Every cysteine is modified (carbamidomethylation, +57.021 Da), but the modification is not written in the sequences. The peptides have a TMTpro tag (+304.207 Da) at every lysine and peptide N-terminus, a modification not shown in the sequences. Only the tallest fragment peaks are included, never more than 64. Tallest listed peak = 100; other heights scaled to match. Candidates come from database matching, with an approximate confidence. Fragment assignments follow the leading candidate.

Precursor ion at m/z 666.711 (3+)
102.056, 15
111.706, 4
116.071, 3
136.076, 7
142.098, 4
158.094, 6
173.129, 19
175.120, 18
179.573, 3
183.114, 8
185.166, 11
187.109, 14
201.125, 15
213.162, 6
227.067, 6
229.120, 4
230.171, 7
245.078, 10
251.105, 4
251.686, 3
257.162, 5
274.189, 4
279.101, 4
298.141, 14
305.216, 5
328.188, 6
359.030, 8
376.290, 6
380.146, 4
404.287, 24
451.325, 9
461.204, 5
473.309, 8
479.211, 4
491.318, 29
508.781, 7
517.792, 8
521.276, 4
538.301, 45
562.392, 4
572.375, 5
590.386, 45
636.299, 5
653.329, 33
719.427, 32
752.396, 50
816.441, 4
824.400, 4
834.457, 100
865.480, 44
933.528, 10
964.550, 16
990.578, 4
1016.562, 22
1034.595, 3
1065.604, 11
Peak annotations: y(1) at 175.120; y(2) at 274.189; y(4) at 538.301; y(5) at 653.329; y(6) at 752.396; y(7) at 865.480; y(8) at 964.550; y(9) at 1065.604; b(1) at 404.287; b(2) at 491.318; b(3) at 590.386; b(4) at 719.427; b(5) at 834.457; b(6) at 933.528; y(1)-NH3 at 158.094; y(2)-NH3 at 257.162; y(4)-NH3 at 521.276; y(5)-NH3 at 636.299; b(2)-H2O at 473.309; b(3)-H2O at 572.375; b(5)-H2O at 816.441; b(7)-H2O at 1016.562; a(1) at 376.290; a(3) at 562.392; int(VT-CO) at 173.129; int(VT-H2O) at 183.114; int(VL-CO) at 185.166; int(SV) at 187.109; int(VT) at 201.125; int(VL) at 213.162; int(ED-H2O) at 227.067; int(VE) at 229.120; int(ED) at 245.078; int(DY-CO) at 251.105; int(DY) at 279.101; int(LVD) at 328.188; int(DYT) at 380.146; imm E at 102.056; imm Y at 136.076; tag ion at 305.216
ID: VSVEDVTVLVDYTVR [secure, 99%]
Modified residues: only the fixed ones
Molecular formula: C83[13C]7H149N19[15N]2O29
Cleavages seen: 13 of 14
Order taken from the database: Y12-T13

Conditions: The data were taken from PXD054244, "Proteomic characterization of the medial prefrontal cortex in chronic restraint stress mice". The sample comes from Mus musculus. Experimental condition: material: medial prefrontal cortex. The enzyme used for digestion was trypsin. Measurements were performed with Orbitrap Fusion Lumos as the instrument.